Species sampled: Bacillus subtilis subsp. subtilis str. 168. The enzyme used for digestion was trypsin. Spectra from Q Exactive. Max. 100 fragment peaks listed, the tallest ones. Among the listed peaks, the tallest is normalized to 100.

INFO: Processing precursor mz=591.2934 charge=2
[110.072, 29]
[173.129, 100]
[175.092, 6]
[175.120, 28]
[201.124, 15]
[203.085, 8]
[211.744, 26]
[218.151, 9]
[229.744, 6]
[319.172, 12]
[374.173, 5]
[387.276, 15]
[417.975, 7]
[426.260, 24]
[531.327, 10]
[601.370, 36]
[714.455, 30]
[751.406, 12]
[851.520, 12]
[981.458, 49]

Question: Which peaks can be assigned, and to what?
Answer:
173.129  a2
175.120  y1
201.124  b2
319.172  y3
531.327  y5
751.406  y7
981.458  y9

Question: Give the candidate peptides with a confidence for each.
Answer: SLDDGYLVGSR
Reliability: very strong, 99%

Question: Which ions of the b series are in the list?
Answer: b2.

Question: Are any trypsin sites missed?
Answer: There are none.

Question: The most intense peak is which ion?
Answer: The peak at m/z 173.129 is the ion a2, which here means the first 2 residues (SL), charge 1+, minus CO.

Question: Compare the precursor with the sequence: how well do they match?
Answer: A theoretical m/z of 591.2935 puts the error at -0.1 ppm.